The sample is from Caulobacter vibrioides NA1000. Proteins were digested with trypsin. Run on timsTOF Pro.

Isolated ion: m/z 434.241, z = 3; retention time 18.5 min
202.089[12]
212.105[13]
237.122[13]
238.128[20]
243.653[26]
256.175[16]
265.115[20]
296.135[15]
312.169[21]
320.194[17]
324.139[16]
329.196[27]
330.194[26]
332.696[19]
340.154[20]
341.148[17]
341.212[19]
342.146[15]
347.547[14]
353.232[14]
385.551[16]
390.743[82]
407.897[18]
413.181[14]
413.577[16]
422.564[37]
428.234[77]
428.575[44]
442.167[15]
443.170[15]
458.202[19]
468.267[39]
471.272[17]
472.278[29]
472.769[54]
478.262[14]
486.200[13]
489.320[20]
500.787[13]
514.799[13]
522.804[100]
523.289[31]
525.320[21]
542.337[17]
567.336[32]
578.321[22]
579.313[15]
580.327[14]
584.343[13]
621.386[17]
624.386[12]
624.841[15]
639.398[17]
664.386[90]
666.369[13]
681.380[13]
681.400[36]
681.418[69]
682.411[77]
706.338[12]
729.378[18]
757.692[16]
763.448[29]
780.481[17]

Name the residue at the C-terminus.
Residue: arginine (R).

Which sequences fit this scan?
QQTYVPVRPGR
Assignment confidence: confident

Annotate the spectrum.
329.196 (y(3)); 681.418 (y(6)); 341.212 (y(6)^2); 780.481 (y(7)); 390.743 (y(7)^2); 472.278 (y(8)^2); 522.804 (y(9)^2); 312.169 (y(3)-NH3); 468.267 (y(4)-NH3); 567.336 (y(5)-NH3); 664.386 (y(6)-NH3); 332.696 (y(6)-NH3^2); 763.448 (y(7)-NH3); 578.321 (y(10)-NH3^2); 341.148 (b(3)-NH3); 478.262 (b(8)-NH3^2); 428.234 (prec-H2O^3); 428.575 (prec-NH3^3); 256.175 (int. VR); 353.232 (int. PVR)

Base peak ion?
m/z 522.804 is due to y(9)^2, that is, the last 9 residues (TYVPVRPGR), charge 2+.